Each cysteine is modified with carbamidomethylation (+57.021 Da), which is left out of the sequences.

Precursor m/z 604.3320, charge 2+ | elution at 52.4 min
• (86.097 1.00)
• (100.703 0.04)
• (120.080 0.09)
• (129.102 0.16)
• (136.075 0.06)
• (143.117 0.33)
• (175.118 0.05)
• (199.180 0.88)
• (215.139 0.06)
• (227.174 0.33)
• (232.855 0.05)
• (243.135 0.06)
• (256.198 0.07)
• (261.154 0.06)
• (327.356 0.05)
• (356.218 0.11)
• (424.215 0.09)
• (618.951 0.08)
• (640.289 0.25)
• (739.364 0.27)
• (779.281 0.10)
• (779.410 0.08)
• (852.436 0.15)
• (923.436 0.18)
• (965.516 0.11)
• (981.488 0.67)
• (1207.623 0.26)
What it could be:
#1 LIEIVDTYGGK - 99%
Molecular formula: C55H90N12O18 | Monoisotopic mass: 1206.6496 Da | Matched intensity: 72% | Bond coverage: 6 of 10 | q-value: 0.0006 | From protein: Myb/SANT-like domain-containing protein (GSPATT00003695001, A0E6B3) | Position in protein: 15-25
Annotated peaks: [(261.154, "y3"), (424.215, "y4"), (640.289, "y6"), (739.364, "y7"), (852.436, "y8"), (981.488, "y9"), (227.174, "b2"), (356.218, "b3"), (129.102, "y1-H2O"), (199.180, "a2"), (86.097, "Imm-L/I"), (136.075, "Imm-Y")]

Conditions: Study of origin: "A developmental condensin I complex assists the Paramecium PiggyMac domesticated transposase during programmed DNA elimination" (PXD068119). Biological source: Paramecium tetraurelia. Cleavage enzyme: trypsin. For these measurements the instrument was timsTOF Pro 2.